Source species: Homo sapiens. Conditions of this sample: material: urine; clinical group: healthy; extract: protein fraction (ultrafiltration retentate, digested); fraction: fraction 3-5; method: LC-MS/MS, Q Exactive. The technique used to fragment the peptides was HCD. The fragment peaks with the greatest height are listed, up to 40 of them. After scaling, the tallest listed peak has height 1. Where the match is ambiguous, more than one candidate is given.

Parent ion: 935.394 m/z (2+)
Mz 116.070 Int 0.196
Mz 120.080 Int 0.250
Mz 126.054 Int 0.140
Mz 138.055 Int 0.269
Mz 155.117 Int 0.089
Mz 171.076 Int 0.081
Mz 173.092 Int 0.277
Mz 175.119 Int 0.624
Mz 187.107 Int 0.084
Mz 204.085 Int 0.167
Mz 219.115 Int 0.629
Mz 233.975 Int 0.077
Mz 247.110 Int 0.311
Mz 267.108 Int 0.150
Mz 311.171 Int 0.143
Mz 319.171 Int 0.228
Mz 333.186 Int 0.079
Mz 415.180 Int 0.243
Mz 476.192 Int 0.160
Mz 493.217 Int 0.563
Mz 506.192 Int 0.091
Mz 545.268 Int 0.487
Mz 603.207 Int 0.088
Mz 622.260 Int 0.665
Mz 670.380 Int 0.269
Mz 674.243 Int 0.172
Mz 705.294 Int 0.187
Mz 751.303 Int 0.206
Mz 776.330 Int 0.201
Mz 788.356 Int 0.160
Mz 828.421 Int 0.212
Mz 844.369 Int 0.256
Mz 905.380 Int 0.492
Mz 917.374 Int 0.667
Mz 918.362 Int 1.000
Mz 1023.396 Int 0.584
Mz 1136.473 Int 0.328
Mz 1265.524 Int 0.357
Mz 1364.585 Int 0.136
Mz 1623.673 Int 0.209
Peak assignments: {"y1": 175.119, "y3": 319.171, "y5": 545.268, "y6": 705.294, "y7": 776.330, "y9": 1023.396, "y10": 1136.473, "y11": 1265.524, "y12": 1364.585, "y15": 1623.673, "b2": 247.110, "b5": 506.192, "y8-H2O": 918.362, "a2": 219.115}
Proposed sequence: M[Oxidation]VGSDVELSC[Carbamidomethyl]AC[Carbamidomethyl]PEGSR [0.99]
Formula: C72H120N22O30S3 | Monoisotopic mass: 1868.7703 Da | Bonds covered: 10 of 16 | From protein: ICOS ligand (ICOSLG, O75144) | Position in protein: 28-44 | Observed mass: 1868.773 Da | Order not fixed by the main ion series: M1-V2, G3-D5, S9-C10, P13-E14, G15-S16